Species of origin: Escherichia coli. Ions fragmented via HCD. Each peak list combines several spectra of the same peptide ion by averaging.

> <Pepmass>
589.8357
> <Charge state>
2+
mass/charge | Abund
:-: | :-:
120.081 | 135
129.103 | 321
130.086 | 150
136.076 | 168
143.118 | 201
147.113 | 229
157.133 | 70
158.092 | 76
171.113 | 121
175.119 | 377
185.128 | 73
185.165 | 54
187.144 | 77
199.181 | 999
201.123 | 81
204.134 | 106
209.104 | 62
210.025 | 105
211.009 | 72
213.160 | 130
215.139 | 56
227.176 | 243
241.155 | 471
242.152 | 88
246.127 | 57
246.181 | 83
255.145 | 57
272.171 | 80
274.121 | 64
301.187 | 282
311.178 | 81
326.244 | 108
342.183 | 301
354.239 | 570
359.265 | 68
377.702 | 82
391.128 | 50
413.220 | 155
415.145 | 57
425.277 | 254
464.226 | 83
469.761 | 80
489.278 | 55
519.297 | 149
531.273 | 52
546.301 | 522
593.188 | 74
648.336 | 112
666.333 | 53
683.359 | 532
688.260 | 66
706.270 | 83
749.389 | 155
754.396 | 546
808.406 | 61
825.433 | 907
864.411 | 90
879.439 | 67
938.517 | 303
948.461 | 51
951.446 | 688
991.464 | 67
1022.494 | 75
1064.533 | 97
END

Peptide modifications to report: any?
Yes, the following: formylation on the N-terminus.

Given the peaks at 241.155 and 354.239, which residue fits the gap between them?
The peaks are 113.084 apart, matching leucine or isoleucine (L/I) with residue mass 113.084.

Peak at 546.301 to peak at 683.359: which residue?
Delta = 137.058; match: histidine (H) (residue mass 137.059).

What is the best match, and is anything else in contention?
(fo)-VIIAAHGNSLR, 99%

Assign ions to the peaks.
y1	175.119
y4	489.278
y5	546.301
y6	683.359
y6^2	342.183
y7	754.396
y7^2	377.702
y8	825.433
y8^2	413.220
y9	938.517
y9^2	469.761
b2	241.155
b3	354.239
b4	425.277
y1-NH3	158.092
y6-NH3	666.333
y8-NH3	808.406
a2	213.160
a3	326.244
int IA-CO	157.133
int IA	185.128
int II-CO	199.181
int SL	201.123
int AH	209.104
int II	227.176

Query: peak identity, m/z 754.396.
For m/z 754.396, the assignment is y7: the last 7 residues (AHGNSLR), charge 1+.

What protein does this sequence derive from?
2,3-bisphosphoglycerate-dependent phosphoglycerate mutase (gpmA, P62707), residues 179 to 189.

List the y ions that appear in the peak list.
y1, y4, y5, y6, y7, y8 and y9.

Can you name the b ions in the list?
b2, b3 and b4.